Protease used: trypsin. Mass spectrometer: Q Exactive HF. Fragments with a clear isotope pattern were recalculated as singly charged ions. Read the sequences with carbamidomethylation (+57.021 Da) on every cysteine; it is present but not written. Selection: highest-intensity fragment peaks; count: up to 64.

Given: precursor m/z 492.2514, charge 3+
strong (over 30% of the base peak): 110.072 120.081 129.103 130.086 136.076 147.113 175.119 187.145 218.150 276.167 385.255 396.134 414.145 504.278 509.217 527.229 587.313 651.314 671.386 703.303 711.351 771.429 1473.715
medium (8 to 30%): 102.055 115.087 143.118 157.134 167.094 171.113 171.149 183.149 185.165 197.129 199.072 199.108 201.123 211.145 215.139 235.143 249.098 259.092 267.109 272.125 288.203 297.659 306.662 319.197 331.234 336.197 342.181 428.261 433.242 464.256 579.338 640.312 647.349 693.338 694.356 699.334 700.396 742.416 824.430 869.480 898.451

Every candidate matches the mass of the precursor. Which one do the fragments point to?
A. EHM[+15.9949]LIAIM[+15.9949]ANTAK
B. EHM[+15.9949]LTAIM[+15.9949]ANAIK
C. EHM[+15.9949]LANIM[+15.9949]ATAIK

Choice A, EHM[+15.9949]LIAIM[+15.9949]ANTAK. Count of matched b and y ions: 12 for A, 5 for B and 5 for C.

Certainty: 99%
Peak assignments: 102.055 is a1 | 110.072 is imm. H | 129.103 is y1-H2O | 130.086 is y1-NH3 | 147.113 is y1 | 201.123 is y2-NH3 | 218.150 is y2 | 249.098 is b2-H2O | 267.109 is b2 | 319.197 is y3 | 396.134 is b3-H2O | 414.145 is b3 | 433.242 is y4 | 504.278 is y5 | 509.217 is b4-H2O | 527.229 is b4 | 587.313 is y6-CH4SO | 640.312 is b5 | 647.349 is b6-CH4SO | 651.314 is y6 | 693.338 is b6-H2O | 700.396 is y7-CH4SO | 711.351 is b6 | 824.430 is b7